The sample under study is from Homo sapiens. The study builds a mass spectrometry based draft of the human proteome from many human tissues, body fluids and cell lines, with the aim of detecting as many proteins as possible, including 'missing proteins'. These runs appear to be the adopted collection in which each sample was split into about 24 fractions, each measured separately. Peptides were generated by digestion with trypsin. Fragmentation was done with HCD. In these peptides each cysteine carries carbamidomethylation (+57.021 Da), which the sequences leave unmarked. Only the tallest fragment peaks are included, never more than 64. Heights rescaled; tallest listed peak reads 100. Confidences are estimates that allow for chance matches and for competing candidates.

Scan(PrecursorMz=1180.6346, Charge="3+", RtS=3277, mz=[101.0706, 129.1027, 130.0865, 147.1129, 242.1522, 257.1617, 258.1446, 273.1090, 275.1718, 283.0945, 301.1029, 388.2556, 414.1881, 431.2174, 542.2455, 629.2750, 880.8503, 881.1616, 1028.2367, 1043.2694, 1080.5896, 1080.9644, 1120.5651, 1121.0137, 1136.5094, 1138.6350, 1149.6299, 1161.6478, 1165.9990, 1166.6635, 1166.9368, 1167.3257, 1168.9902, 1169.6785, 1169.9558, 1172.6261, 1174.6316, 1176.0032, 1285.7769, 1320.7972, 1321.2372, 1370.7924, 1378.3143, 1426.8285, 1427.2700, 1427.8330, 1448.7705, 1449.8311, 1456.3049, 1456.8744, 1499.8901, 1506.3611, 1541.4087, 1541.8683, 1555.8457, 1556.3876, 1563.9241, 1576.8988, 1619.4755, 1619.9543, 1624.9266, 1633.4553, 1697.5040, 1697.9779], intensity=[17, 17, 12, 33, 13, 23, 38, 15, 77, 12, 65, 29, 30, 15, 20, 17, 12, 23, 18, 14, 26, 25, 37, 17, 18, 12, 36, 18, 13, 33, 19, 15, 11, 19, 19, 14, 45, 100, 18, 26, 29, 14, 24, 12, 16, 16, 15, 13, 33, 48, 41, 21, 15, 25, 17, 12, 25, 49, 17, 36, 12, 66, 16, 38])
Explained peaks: y1 147.1129, y2 275.1718, y3 388.2556, y28++ 1456.3049, y31+++ 1080.5896, b2 301.1029, b3 414.1881, b4 542.2455, b5 629.2750, y1-H2O 129.1027, y1-NH3 130.0865, y2-H2O 257.1617, y2-NH3 258.1446, b2-H2O 283.0945, a2 273.1090, int(AAV) 242.1522, imm Q 101.0706
Interpretation: (+42.01)-EELQSGVDAANSAAQQYQRRLAAVALINAAIQK, probability 90%
Mods: acetylation on the N-terminus; Chemical formula: C151H251N47O51; Share of listed intensity explained: 29%; Taxon: Homo sapiens; Precursor neutral mass: 3538.882 Da; Residues the ladder does not order: E1-E2, G6-A30